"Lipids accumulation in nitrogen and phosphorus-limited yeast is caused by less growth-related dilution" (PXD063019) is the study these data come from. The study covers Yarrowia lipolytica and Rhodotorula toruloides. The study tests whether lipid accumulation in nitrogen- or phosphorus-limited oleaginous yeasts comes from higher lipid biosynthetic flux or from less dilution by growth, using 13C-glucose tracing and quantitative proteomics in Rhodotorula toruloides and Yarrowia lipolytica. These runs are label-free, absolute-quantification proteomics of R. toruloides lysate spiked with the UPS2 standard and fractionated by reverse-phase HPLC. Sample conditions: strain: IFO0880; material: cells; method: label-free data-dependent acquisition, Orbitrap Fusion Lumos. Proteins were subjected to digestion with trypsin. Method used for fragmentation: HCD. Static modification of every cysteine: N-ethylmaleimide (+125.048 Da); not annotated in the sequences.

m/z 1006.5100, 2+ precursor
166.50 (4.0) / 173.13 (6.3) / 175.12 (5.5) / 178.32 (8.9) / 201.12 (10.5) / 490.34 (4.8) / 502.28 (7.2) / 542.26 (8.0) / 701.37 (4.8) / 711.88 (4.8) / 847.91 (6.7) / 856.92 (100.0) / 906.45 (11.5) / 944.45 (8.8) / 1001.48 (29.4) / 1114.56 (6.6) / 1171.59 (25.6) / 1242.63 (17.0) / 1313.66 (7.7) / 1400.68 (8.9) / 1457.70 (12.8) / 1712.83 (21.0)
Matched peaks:
173.13  a2
175.12  y1
201.12  b2
502.28  y5
701.37  y8
847.91  y21-H2O++
856.92  y21++
906.45  y22++
944.45  y11
1001.48  y12
1114.56  y13
1171.59  y14
1242.63  y15
1313.66  y16
1400.68  y17
1457.70  y18
1712.83  y21
Interpretation: SLVPSAGSAAGLGGGEGAAGAAQR (firm)
Formula: C82H138N28O31
Error: -1.4 ppm
Bond coverage: 13 of 23
Protein match: BY PROTMAP: gi|342319977|gb|EGU11922.1| putative Telomere maintenance protein [Rhodotorula glutinis ATCC 204091] (FGENESH: predicted gene_9.99, A0A0K3CJQ7)
Residues: 966-989
Organism: Rhodotorula toruloides